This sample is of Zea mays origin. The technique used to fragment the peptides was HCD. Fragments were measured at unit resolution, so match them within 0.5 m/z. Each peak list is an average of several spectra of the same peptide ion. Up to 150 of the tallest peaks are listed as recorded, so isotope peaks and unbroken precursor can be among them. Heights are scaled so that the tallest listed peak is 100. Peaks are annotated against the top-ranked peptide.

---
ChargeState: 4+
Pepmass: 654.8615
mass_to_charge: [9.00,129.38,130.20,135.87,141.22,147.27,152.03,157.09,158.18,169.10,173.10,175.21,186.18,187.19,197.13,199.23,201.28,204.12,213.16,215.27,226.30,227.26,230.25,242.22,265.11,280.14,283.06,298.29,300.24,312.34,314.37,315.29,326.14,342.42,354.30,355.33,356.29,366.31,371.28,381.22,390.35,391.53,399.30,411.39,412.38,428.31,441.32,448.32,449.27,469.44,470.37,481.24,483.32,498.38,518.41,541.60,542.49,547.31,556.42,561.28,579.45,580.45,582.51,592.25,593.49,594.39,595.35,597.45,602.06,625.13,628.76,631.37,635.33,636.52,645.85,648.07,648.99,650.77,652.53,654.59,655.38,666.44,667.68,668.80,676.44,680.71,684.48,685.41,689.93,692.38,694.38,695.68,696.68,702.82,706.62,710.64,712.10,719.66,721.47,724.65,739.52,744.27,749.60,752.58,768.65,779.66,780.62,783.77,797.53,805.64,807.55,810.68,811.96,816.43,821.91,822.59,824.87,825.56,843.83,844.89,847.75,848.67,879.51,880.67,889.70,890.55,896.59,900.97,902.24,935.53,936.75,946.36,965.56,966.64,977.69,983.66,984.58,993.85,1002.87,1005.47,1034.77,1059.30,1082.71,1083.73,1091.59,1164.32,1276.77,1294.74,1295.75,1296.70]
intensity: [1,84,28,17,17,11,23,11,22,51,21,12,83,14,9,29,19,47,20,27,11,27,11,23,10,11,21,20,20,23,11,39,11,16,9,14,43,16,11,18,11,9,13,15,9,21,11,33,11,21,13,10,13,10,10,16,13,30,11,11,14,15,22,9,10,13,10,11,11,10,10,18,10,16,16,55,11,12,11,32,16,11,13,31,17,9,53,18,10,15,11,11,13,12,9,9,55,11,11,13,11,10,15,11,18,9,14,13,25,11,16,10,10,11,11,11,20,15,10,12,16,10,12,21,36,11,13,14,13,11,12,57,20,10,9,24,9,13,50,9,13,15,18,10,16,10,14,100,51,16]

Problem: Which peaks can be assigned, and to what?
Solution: 1294.74 [y12], 186.18 [b2], 946.36 [y17(2+)], 712.10 [y13(2+)], 648.07 [y12(2+)], 684.48 [y6], 1295.75 [y12 isotope], 1002.87 [y18(2+)], 204.12 [y2], 889.70 [y16(2+)], 448.32 [y4], 668.80 [y18(3+)], 547.31 [y5], 797.53 [y7], 983.66 [y9], 158.18 [a2], 965.56 [y9-H2O], 300.24 [b3], 685.41 [y6 isotope], 1082.71 [y10], 1059.30 [y19(2+)], 896.59 [y8], 483.32 [b5-NH3], 879.51 [y8-NH3], 147.27 [y1], 666.44 [y6-H2O], 449.27 [y4 isotope], 371.28 [b4], 966.64 [y9-H2O isotope], 1083.73 [y10 isotope], 710.64 [b13(2+)], 984.58 [y9 isotope]

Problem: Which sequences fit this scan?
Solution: GQNAEILLELLKPDVSVIHVEDGK (prob. 0.99)

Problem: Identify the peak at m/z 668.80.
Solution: Ion y18(3+) is the peak at m/z 668.80: the last 18 residues (LLELLKPDVSVIHVEDGK), charge 3+.

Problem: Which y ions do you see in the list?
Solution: y1, y2, y4, y5, y6, y7, y8, y9, y10, y12, y13, y16, y17, y18 and y19.

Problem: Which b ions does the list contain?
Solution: b2, b3, b4 and b13.